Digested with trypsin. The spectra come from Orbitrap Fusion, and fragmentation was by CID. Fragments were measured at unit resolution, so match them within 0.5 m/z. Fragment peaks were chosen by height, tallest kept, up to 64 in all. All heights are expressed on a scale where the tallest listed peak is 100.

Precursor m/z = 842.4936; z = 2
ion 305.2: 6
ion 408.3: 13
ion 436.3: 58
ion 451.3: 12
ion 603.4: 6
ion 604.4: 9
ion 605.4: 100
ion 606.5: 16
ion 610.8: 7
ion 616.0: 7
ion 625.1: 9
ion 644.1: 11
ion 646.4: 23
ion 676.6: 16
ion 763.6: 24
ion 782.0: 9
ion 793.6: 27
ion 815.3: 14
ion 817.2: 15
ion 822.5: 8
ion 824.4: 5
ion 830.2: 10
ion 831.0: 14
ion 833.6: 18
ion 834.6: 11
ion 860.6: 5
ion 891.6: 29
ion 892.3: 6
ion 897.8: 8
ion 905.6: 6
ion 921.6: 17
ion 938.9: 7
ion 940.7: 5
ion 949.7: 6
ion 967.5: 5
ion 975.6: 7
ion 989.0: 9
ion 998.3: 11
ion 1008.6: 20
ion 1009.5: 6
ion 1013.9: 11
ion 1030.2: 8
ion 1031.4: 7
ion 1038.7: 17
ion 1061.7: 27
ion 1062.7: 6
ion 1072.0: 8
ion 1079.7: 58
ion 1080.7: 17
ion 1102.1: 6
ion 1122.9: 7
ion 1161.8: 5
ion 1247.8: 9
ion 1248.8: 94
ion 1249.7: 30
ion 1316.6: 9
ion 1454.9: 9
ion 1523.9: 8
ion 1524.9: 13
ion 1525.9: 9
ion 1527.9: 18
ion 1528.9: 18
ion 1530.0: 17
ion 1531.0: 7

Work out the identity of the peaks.
y3 at 605.4 | y10 at 1248.8 | b8 at 1079.7 | b1 at 436.3 | y10 isotope at 1249.7 | y7 at 891.6 | b8-18 at 1061.7 | b4 at 793.6 | y5 at 763.6 | b3 at 646.4 | b7 at 1008.6 | parent-18^2 at 833.6 | b6 at 921.6 | b8 isotope at 1080.7 | y8 at 1038.7 | y3 isotope at 606.5 | y4 at 676.6 | a1 at 408.3 | y1 at 451.3 | y10^2 at 625.1 | y10-18^2 at 616.0 | b7 isotope at 1009.5

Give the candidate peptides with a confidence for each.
{"(tmtpro)-MPLFGASAPGK(tmtpro)": 0.99}

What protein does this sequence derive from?
Protein AHNAK2 (AHNAK2, Q8IVF2), residues 682 to 692.

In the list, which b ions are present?
b1, b3, b4, b6, b7 and b8.